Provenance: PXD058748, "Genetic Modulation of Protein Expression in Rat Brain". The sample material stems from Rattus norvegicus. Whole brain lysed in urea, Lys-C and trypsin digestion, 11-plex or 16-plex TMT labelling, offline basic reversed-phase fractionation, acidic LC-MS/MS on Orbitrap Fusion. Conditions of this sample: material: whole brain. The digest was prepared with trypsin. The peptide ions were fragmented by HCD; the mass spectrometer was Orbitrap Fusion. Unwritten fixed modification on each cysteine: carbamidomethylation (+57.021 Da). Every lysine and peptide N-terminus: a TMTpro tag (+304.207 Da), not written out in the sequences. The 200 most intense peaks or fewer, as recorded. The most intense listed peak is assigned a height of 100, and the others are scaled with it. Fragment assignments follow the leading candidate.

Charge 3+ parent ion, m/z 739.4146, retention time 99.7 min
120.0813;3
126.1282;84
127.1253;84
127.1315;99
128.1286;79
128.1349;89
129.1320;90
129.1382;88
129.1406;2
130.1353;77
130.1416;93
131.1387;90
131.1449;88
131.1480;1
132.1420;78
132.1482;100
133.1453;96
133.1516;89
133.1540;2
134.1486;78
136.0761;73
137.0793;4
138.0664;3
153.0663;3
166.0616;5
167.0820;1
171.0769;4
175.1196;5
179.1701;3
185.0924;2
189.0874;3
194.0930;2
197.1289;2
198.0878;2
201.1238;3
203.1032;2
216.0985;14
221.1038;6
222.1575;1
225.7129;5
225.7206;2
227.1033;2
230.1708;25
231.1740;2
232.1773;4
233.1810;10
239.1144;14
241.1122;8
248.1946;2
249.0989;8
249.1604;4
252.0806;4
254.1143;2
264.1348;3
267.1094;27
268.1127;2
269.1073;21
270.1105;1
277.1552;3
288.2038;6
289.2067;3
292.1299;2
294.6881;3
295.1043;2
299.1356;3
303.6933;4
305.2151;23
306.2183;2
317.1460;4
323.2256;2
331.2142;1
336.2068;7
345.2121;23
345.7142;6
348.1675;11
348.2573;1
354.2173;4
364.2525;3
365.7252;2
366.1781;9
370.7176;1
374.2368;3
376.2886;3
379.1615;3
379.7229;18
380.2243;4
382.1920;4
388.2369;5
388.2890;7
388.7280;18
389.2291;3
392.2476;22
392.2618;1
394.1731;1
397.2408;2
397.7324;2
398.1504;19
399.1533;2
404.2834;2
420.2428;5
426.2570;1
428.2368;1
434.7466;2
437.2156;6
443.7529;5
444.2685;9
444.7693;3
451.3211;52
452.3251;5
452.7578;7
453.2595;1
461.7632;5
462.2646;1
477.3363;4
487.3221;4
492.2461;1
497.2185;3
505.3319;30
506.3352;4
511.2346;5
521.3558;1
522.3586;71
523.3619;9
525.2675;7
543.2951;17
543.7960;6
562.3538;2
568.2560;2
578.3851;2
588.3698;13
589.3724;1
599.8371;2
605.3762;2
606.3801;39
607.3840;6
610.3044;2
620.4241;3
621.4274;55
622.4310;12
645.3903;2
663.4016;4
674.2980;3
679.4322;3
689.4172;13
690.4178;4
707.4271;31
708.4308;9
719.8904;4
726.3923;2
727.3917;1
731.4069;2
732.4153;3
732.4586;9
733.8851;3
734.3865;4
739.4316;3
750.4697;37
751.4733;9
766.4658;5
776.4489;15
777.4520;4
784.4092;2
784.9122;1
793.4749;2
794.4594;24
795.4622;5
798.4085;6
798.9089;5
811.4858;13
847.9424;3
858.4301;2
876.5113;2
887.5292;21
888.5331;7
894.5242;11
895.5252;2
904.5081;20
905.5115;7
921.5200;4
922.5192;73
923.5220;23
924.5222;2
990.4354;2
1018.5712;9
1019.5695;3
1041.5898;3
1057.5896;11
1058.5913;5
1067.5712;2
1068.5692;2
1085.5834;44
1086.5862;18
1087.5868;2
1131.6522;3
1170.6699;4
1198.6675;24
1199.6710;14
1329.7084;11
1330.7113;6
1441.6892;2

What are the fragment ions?
| m/z | ion |
|---|---|
| 126.1282 | tag reporter |
| 127.1253 | tag reporter |
| 127.1315 | tag reporter |
| 128.1286 | tag reporter |
| 128.1349 | tag reporter |
| 129.1320 | tag reporter |
| 129.1382 | tag reporter |
| 129.1406 | tag reporter |
| 130.1353 | tag reporter |
| 130.1416 | tag reporter |
| 131.1387 | tag reporter |
| 131.1449 | tag reporter |
| 131.1480 | tag reporter |
| 132.1420 | tag reporter |
| 132.1482 | tag reporter |
| 133.1453 | tag reporter |
| 133.1516 | tag reporter |
| 133.1540 | tag reporter |
| 134.1486 | tag reporter |
| 136.0761 | imm Y |
| 137.0793 | imm Y iso1 |
| 171.0769 | internal TS-H2O |
| 185.0924 | internal TT-H2O |
| 189.0874 | internal TS |
| 198.0878 | internal SQ-H2O |
| 203.1032 | internal TT |
| 216.0985 | internal SQ |
| 239.1144 | internal HE-CO |
| 241.1122 | internal MH-CO |
| 249.0989 | internal HE-H2O |
| 249.1604 | internal YL-CO |
| 264.1348 | internal QY-CO |
| 267.1094 | internal HE |
| 268.1127 | internal HE iso1 |
| 269.1073 | internal MH |
| 270.1105 | internal MH iso1 |
| 277.1552 | internal YL |
| 292.1299 | internal QY |
| 299.1356 | internal TSQ-H2O |
| 305.2151 | cleaved tag |
| 306.2183 | cleaved tag iso1 |
| 317.1460 | internal TSQ |
| 348.1675 | internal HEV-H2O |
| 364.2525 | a_1+ |
| 366.1781 | internal HEV |
| 379.1615 | internal SQY |
| 382.1920 | internal LMH |
| 392.2476 | b_1+ |
| 398.1504 | internal MHE |
| 399.1533 | internal MHE iso1 |
| 437.2156 | internal HEVA |
| 444.2685 | y_5++ |
| 444.7693 | y_5++ iso1 |
| 451.3211 | y_1+ |
| 452.3251 | y_1+ iso1 |
| 477.3363 | a_2+ |
| 487.3221 | b_2-H2O+ |
| 492.2461 | internal SQYL |
| 497.2185 | internal MHEV |
| 505.3319 | b_2+ |
| 506.3352 | b_2+ iso1 |
| 511.2346 | internal LMHE |
| 522.3586 | y_2+ |
| 523.3619 | y_2+ iso1 |
| 578.3851 | a_3+ |
| 588.3698 | b_3-H2O+ |
| 589.3724 | b_3-H2O+ iso1 |
| 606.3801 | b_3+ |
| 607.3840 | b_3+ iso1 |
| 621.4274 | y_3+ |
| 622.4310 | y_3+ iso1 |
| 679.4322 | a_4+ |
| 689.4172 | b_4-H2O+ |
| 690.4178 | b_4-H2O+ iso1 |
| 707.4271 | b_4+ |
| 708.4308 | b_4+ iso1 |
| 732.4586 | y_4-H2O+ |
| 733.8851 | b_10++ |
| 734.3865 | b_10++ iso1 |
| 750.4697 | y_4+ |
| 751.4733 | y_4+ iso1 |
| 766.4658 | a_5+ |
| 776.4489 | b_5-H2O+ |
| 777.4520 | b_5-H2O+ iso1 |
| 794.4594 | b_5+ |
| 795.4622 | b_5+ iso1 |
| 798.4085 | b_11++ |
| 798.9089 | b_11++ iso1 |
| 847.9424 | b_12++ |
| 887.5292 | y_5+ |
| 888.5331 | y_5+ iso1 |
| 894.5242 | a_6+ |
| 895.5252 | a_6+ iso1 |
| 904.5081 | b_6-H2O+ |
| 905.5115 | b_6-H2O+ iso1 |
| 922.5192 | b_6+ |
| 923.5220 | b_6+ iso1 |
| 924.5222 | b_6+ iso2 |
| 1018.5712 | y_6+ |
| 1019.5695 | y_6+ iso1 |
| 1057.5896 | a_7+ |
| 1058.5913 | a_7+ iso1 |
| 1067.5712 | b_7-H2O+ |
| 1068.5692 | b_7-H2O+ iso1 |
| 1085.5834 | b_7+ |
| 1086.5862 | b_7+ iso1 |
| 1087.5868 | b_7+ iso2 |
| 1131.6522 | y_7+ |
| 1170.6699 | a_8+ |
| 1198.6675 | b_8+ |
| 1199.6710 | b_8+ iso1 |
| 1329.7084 | b_9+ |
| 1330.7113 | b_9+ iso1 |

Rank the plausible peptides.
SLTTSQYLMHEVAK (99%)

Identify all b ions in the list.
b1, b2, b3, b4, b5, b6, b7, b8, b9, b10, b11 and b12.